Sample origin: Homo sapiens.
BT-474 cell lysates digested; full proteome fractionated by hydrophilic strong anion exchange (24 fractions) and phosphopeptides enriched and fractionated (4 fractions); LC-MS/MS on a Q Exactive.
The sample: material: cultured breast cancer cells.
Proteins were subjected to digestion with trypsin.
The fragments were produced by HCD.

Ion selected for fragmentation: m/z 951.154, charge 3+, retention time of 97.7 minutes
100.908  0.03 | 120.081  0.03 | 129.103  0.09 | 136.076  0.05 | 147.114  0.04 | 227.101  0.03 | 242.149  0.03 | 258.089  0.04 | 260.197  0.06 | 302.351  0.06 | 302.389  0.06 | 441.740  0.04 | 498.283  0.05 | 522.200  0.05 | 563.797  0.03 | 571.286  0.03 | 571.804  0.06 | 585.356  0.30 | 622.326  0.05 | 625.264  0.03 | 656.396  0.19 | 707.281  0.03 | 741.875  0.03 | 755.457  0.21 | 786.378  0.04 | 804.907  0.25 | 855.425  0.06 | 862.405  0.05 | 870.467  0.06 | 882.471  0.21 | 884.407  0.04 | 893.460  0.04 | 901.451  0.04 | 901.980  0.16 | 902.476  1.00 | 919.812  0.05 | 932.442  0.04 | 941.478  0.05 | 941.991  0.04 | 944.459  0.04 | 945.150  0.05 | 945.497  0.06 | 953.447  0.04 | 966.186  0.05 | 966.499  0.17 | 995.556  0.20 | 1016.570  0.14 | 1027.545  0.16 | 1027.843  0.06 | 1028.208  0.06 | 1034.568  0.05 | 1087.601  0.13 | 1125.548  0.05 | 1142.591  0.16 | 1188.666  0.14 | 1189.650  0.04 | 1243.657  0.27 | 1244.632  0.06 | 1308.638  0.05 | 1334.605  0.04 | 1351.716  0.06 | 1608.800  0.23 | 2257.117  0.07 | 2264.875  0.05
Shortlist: {"QLRAENGLLM[Oxidation]TPC[Carbamidomethyl]YTANFVAPEVLK": 0.98}
PTMs: oxidation on M10 and carbamidomethylation on C13 | Elemental formula: C126H203N33O38S2 | Monoisotopic mass: 2850.4408 Da | Bond coverage: 14 of 24 | Measured neutral mass: 2850.440 Da | Stretches of unproven order: Q1-L2, R3-L8, P12-C13, N17-F18, P21-V23
Assignments: 147.114 y1, 260.197 y2, 585.356 y5, 656.396 y6, 755.457 y7, 1016.570 y9, 1087.601 y10, 1188.666 y11, 1351.716 y12, 1608.800 y14, 804.907 y14++, 855.425 y15++, 242.149 b2, 882.471 b8, 441.740 b8++, 995.556 b9, 498.283 b9++, 1142.591 b10, 571.804 b10++, 1243.657 b11, 622.326 b11++, 129.103 y1-H2O, 1125.548 b20-NH3++, 945.150 precursor-H2O+++, 227.101 internal PE, 258.089 internal PC[Carbamidomethyl], 522.200 internal TPC[Carbamidomethyl]Y, 707.281 internal PC[Carbamidomethyl]YTAN, 120.081 F immonium, 136.076 Y immonium